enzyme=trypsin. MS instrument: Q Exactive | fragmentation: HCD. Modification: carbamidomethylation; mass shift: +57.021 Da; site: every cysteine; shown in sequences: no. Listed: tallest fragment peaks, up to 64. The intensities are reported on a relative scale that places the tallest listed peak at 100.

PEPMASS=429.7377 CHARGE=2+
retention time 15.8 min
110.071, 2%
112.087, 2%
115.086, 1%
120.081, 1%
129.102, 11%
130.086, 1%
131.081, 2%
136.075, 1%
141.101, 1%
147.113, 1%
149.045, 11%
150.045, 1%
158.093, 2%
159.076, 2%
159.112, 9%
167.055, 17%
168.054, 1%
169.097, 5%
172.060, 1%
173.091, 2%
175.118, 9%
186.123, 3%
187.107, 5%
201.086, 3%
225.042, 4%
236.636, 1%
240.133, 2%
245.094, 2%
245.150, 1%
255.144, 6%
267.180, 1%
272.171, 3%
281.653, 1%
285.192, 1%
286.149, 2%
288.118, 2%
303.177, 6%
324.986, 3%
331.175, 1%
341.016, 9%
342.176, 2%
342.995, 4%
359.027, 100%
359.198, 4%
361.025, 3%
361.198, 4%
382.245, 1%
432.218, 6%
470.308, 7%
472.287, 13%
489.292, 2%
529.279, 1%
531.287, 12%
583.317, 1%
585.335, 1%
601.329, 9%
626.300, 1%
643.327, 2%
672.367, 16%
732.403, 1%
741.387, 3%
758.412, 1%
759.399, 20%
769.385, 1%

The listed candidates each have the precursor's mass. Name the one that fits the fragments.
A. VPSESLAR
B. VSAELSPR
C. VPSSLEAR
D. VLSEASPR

B, sequence VSAELSPR. b and y ions matched to peaks: 2 for A, 7 for B, 2 for C and 4 for D.

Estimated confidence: secure
Interpreted peaks:
112.087,Imm-R-NH3
158.093,y1-NH3+
159.112,a2+
169.097,b2-H2O+
175.118,y1+
187.107,b2+
240.133,b3-H2O+
255.144,y2-NH3+
272.171,y2+
288.118,int(SAE)
342.176,y3-NH3+
472.287,y4+
583.317,y5-H2O+
601.329,y5+
672.367,y6+
741.387,y7-H2O+
759.399,y7+